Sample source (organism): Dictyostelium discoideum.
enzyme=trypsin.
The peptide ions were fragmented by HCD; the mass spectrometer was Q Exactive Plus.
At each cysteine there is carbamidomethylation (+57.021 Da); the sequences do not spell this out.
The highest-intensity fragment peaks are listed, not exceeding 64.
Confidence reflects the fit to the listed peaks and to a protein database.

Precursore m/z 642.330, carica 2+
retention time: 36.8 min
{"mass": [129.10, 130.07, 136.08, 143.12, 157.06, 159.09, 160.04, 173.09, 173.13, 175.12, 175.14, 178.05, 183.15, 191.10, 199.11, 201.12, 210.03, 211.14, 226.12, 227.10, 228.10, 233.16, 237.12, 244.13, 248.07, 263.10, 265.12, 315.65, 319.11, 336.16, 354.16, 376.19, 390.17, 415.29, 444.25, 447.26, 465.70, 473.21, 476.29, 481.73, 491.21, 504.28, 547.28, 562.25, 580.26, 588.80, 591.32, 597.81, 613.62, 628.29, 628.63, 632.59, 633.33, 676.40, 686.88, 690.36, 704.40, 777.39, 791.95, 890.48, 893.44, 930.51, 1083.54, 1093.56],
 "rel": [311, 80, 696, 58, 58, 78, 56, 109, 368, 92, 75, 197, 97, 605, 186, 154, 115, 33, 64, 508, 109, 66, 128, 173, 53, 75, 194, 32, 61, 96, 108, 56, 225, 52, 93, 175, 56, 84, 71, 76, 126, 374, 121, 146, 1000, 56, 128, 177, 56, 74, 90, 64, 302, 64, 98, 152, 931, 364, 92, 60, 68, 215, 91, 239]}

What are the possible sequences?
TVKDFIPEYTA
Posterior probability: 99%

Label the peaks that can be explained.
136.08 (imm. Y), 173.09 (y2-H2O), 173.13 (a2), 183.15 (internal IP-CO), 191.10 (y2), 199.11 (internal PE-CO), 201.12 (b2), 211.14 (internal IP), 227.10 (internal PE), 237.12 (internal YT-CO), 244.13 (internal KD), 263.10 (internal DF), 265.12 (internal YT), 336.16 (y3-H2O), 354.16 (y3), 376.19 (internal DFI), 390.17 (internal PEY), 444.25 (b4), 491.21 (internal PEYT), 504.28 (internal KDFI), 547.28 (b9^2+), 562.25 (y5-H2O), 580.26 (y5), 588.80 (b10-H2O^2+), 591.32 (b5), 597.81 (b10^2+), 633.33 (parent-H2O^2+), 676.40 (a6), 704.40 (b6), 1083.54 (y9), 1093.56 (b9)

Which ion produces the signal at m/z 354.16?
m/z: 354.16 | Ion: y3 | Description: the last 3 residues (YTA), charge 1+

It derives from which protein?
Uncharacterized protein (DDB_G0268646, B0G0Y7), residues 95 to 105.

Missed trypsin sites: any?
1, C-terminal to K3.

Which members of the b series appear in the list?
b2, b4, b5, b6, b9 and b10.